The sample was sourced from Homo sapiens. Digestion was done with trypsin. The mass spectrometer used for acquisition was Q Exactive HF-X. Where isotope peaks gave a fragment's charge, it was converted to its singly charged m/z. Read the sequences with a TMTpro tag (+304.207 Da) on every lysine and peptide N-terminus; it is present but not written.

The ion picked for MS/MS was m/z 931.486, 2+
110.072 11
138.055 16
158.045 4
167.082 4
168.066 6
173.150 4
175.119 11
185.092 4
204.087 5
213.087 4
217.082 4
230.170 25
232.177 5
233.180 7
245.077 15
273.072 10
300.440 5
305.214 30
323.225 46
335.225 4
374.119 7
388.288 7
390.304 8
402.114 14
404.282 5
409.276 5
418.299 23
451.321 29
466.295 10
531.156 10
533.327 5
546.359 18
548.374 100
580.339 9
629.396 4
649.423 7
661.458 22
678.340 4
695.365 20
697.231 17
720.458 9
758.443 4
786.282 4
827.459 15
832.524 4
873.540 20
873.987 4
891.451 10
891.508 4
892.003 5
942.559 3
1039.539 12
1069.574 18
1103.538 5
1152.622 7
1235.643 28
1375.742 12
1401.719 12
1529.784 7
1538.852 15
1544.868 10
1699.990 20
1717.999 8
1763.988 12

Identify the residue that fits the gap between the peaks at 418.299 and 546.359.
Between the peaks lies a gap of 128.060, matching glutamine (Q), for which the residue mass is 128.059.

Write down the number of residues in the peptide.
10 residues.

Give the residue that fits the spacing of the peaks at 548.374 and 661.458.
That is a gap of 113.084, so it matches leucine or isoleucine (L/I) (residue mass 113.084).

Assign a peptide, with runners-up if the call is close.
LQM[+15.9949]ES[+79.9663]PDLPK - 0.99

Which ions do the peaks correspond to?
y1 (451.32), y2 (548.37), y3 (661.46), y5 (873.54), b1 (418.30), b2 (546.36), y6-H3PO4 (942.56), b3-CH4SO (629.40), b4-CH4SO (758.44), b5-H3PO4 (891.45), b7-H3PO4 (1103.54), a1 (390.30), tag ion (305.21)